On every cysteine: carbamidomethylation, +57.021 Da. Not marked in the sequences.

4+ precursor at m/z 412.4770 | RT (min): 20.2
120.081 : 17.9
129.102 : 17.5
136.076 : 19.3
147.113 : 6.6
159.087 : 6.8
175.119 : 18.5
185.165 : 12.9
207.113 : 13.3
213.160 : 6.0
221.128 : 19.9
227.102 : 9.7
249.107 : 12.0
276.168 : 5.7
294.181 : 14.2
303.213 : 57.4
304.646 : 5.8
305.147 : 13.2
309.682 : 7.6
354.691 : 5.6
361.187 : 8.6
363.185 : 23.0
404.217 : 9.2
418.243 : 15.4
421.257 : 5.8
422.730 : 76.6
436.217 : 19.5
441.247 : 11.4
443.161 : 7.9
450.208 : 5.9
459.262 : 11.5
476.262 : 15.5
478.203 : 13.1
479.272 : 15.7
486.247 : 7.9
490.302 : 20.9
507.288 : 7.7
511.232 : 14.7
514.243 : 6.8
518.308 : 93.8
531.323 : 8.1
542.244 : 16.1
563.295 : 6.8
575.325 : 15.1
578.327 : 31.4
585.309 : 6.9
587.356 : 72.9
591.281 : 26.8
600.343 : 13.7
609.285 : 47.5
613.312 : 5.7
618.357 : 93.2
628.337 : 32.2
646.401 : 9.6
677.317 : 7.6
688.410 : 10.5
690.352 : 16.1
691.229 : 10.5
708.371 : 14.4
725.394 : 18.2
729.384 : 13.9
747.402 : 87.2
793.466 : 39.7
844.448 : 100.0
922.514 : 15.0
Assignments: 175.12 = y1; 185.17 = internal IV-CO; 213.16 = internal IV; 227.10 = internal PE; 303.21 = y2; 309.68 = y5 2+; 418.24 = y3; 422.73 = y7 2+; 450.21 = a4; 476.26 = internal PQHI; 478.20 = b4; 479.27 = y8 2+; 531.32 = y4; 542.24 = internal PESLD; 563.30 = a5; 591.28 = b5; 600.34 = y5-H2O; 618.36 = y5; 688.41 = internal PQHIVL; 690.35 = b6; 729.38 = y6-H2O; 747.40 = y6; 844.45 = y7
First choice: DPQHIVLPESLDKR (confidence 99%)
Modifications: none
Formula: C72H119N21O23
Monoisotopic mass: 1645.8788 Da
Precursor mass error: +0.1 ppm
Share of listed intensity explained: 47%
Backbone bonds with an ion: 10 of 13
Observed mass: 1645.879 Da

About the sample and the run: Derived from Polytomella sp. SAG 198.80. Sample details: strain: SAG 198.80; material: cells; medium: HBP medium with butyrate (1 gC/L); time: exponential growth phase. The protease used was trypsin. These spectra were measured on Q Exactive HF.